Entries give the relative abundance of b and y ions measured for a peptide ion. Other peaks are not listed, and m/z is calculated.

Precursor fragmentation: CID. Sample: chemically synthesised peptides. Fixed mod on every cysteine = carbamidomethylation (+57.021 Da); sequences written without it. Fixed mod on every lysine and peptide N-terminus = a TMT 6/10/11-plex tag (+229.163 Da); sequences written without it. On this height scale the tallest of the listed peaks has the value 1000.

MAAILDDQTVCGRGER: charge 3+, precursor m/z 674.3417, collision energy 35
-----
287.656 10 "y5++"
361.183 90 "y3"
367.672 10 "y6++"
417.206 20 "y7++"
432.248 60 "b2"
467.730 20 "y8++"
503.285 120 "b3"
531.759 1000 "y9++"
574.306 20 "y5"
589.273 540 "y10++"
616.369 230 "b4"
646.786 50 "y11++"
703.328 30 "y12++"
729.453 110 "b5"
734.336 20 "y6"
759.870 60 "y13++"
795.389 30 "y14++"
830.907 120 "y15++"
833.405 10 "y7"
844.480 410 "b6"
859.432 20 "b14++"
923.953 380 "b15++"
934.452 70 "y8"
959.507 370 "b7"
1062.511 20 "y9"
1087.566 20 "b8"
1177.538 20 "y10"
1188.613 10 "b9"
-----

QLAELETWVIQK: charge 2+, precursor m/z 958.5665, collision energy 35
-----
358.229 420 "b1"
376.276 370 "y1"
471.313 440 "b2"
504.334 610 "y2"
542.350 520 "b3"
617.418 890 "y3"
671.393 1000 "b4"
716.487 680 "y4"
784.477 630 "b5"
902.566 550 "y5"
913.519 870 "b6"
1003.614 800 "y6"
1014.567 560 "b7"
1132.656 690 "y7"
1200.646 270 "b8"
1245.740 710 "y8"
1299.715 760 "b9"
1374.783 450 "y9"
1412.799 520 "b10"
1445.820 570 "y10"
1540.857 260 "b11"
1558.904 540 "y11"
-----

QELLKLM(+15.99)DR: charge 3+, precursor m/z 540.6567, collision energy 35
-----
175.119 170 "y1"
290.146 20 "y2"
358.229 40 "b1"
437.181 10 "y3"
454.265 20 "y5++"
487.271 130 "b2"
510.807 40 "y6++"
535.852 210 "b5++"
567.349 180 "y7++"
592.394 150 "b6++"
600.355 70 "b3"
631.871 50 "y8++"
665.912 120 "b7++"
713.440 20 "b4"
723.426 1000 "b8++"
-----

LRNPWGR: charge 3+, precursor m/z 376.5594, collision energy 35
-----
116.574 20 "y2++"
175.119 110 "y1"
209.614 20 "y3++"
232.140 330 "y2"
250.181 1000 "b2++"
258.140 450 "y4++"
307.203 740 "b3++"
315.161 70 "y5++"
343.254 160 "b1"
355.729 160 "b4++"
393.212 40 "y6++"
418.220 440 "y3"
448.769 280 "b5++"
477.280 410 "b6++"
499.355 120 "b2"
515.273 980 "y4"
613.398 30 "b3"
629.315 190 "y5"
-----

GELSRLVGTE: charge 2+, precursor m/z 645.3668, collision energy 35
-----
249.108 115 "y2"
287.192 98 "b1"
306.130 82 "y3"
381.211 33 "y7++"
386.729 1000 "b5++"
405.198 16 "y4"
416.234 656 "b2"
443.271 426 "b6++"
492.806 558 "b7++"
502.275 66 "y9++"
518.282 16 "y5"
521.316 377 "b8++"
529.318 394 "b3"
571.840 935 "b9++"
616.350 492 "b4"
674.383 115 "y6"
761.415 262 "y7"
772.451 98 "b5"
874.499 869 "y8"
885.536 66 "b6"
984.604 131 "b7"
1003.542 197 "y9"
1041.625 66 "b8"
1142.673 33 "b9"
-----

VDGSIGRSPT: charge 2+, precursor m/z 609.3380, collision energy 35
-----
217.118 80 "y2"
304.150 30 "y3"
329.239 130 "b1"
444.266 1000 "b2"
445.222 200 "y9++"
457.766 730 "b7++"
460.251 20 "y4"
501.287 440 "b3"
517.273 50 "y5"
549.809 270 "b9++"
588.319 210 "b4"
630.357 40 "y6"
701.403 140 "b5"
717.389 30 "y7"
758.425 100 "b6"
774.410 940 "y8"
889.437 210 "y9"
914.526 20 "b7"
1001.558 20 "b8"
-----

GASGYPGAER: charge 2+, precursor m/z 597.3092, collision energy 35
-----
175.119 80 "y1"
287.192 130 "b1"
304.162 20 "y2"
358.229 120 "b2"
375.199 10 "y3"
432.220 40 "y4"
445.261 110 "b3"
502.282 260 "b4"
529.273 260 "y5"
665.346 1000 "b5"
692.336 50 "y6"
749.358 130 "y7"
762.398 10 "b6"
819.420 150 "b7"
836.390 200 "y8"
890.457 190 "b8"
907.427 90 "y9"
1019.500 370 "b9"
-----

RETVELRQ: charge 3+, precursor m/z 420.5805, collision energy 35
-----
147.076 111 "y1"
193.639 222 "b1++"
258.161 444 "b2++"
308.684 333 "b3++"
322.690 222 "y5++"
358.219 444 "b4++"
386.271 222 "b1"
416.262 333 "y3"
422.740 444 "b5++"
479.282 666 "b6++"
515.314 111 "b2"
545.304 1000 "y4"
557.333 444 "b7++"
644.373 222 "y5"
745.420 222 "y6"
-----

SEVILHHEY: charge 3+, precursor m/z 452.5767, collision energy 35
-----
182.081 110 "y1"
293.124 300 "y4++"
311.124 30 "y2"
349.666 300 "y5++"
406.208 140 "y6++"
446.245 530 "b2"
448.183 30 "y3"
523.303 520 "b7++"
545.313 900 "b3"
585.242 440 "y4"
587.825 1000 "b8++"
658.397 540 "b4"
698.326 520 "y5"
771.481 110 "b5"
811.410 50 "y6"
908.540 90 "b6"
-----